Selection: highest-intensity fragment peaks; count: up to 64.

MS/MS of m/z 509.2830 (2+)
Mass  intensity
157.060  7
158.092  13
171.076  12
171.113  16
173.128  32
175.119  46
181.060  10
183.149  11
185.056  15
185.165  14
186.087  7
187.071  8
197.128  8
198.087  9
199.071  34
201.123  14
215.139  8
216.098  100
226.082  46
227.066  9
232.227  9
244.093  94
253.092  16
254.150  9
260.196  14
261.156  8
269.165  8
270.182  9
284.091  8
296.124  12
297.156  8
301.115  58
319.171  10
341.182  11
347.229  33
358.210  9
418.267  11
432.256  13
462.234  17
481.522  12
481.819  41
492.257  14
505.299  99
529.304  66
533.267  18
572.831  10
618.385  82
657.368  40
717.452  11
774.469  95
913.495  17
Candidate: NEGVLSASLK - 0.99
PTMs: none
Chemical formula: C43H76N12O16
Calculated mass: 1016.5502 Da
Precursor error: +1.2 ppm
Matched intensity: 56%
Bonds covered: 7 of 9
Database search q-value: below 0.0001
Protein: S1 motif domain-containing protein (PA5201, Q9HTY8)
Location: 235-244
Taxon: Pseudomonas aeruginosa
Precursor neutral mass: 1016.551 Da
Fragment assignments: 173.13 (internal-LS-CO) | 187.07 (internal-EG) | 201.12 (internal-LS) | 216.10 (a2) | 226.08 (b2-H2O) | 227.07 (b2-NH3) | 244.09 (b2) | 260.20 (y2) | 270.18 (internal-GVL) | 284.09 (b3-NH3) | 301.12 (b3) | 347.23 (y3) | 418.27 (y4) | 505.30 (y5) | 618.39 (y6) | 717.45 (y7) | 774.47 (y8)

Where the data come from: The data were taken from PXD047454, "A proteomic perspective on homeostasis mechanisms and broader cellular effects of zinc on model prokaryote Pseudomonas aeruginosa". organism=Pseudomonas aeruginosa PAO1. Conditions of this sample: material: cells; medium: M9 minimal medium; time: 16 h (mid-log phase). The proteins had been digested by trypsin. The peptides were measured on Q Exactive.